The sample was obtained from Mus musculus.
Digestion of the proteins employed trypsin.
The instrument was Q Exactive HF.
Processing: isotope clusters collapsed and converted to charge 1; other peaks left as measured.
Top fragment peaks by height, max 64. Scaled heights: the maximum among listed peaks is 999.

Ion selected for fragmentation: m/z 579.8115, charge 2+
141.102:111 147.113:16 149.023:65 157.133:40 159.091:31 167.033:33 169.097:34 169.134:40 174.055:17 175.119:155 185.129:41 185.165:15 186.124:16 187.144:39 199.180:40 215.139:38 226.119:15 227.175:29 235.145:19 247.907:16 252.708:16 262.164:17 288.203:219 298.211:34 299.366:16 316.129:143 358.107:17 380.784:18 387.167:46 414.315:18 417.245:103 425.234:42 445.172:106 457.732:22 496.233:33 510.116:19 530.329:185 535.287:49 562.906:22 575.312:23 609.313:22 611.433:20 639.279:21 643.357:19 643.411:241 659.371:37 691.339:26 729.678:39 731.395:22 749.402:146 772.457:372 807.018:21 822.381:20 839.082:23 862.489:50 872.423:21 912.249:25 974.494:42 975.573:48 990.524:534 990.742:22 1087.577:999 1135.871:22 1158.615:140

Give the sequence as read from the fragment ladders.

The precursor, m/z 579.8115 with charge state 2+, has neutral mass 1157.608 Da.

Here is the y series, read from the C-terminus and starting from water plus a proton (19.018):
y1 175.119: +156.101 = R
y2 288.203: +113.084 = L/I
y3 417.245: +129.042 = E
y4 530.329: +113.084 = L/I
y5 643.411: +113.082 = L/I
y6 772.457: +129.046 = E
y ion 990.524: +218.067 = maybe A + M(+15.99), or M + S; order not shown
y ion 1087.577: +97.053 = P
Subtracting the last y ion from MH+: 71.04 = A

b series, read from the N-terminus, starting from a proton (1.007):
b2 169.097: +168.090 = maybe A + P; order not shown
b ion 387.167: +218.070 = maybe A + M(+15.99), or M + S; order not shown

These singly charged ions give only part of the sequence: AP<gap 218.070>ELLELR. L = Leu or Ile.

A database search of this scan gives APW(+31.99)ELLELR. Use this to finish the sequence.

W(+31.99) accounts for the 218.070 gap (calc. 218.069).
Whole peptide: calculated 1157.608 Da, measured 1157.608.

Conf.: probable, 90%
Fragment matches: 175.12 -> y1 | 288.20 -> y2 | 417.25 -> y3 | 530.33 -> y4 | 643.41 -> y5 | 772.46 -> y6 | 990.52 -> y7 | 1087.58 -> y8 | 169.10 -> b2 | 387.17 -> b3 | 535.29 -> y8-H2O^2 | 141.10 -> a2 | 1158.62 -> prec | 199.18 -> int. LL-CO | 227.18 -> int. LL | 316.13 -> int. PW(+31.99) | 445.17 -> int. PW(+31.99)E | 159.09 -> imm(W)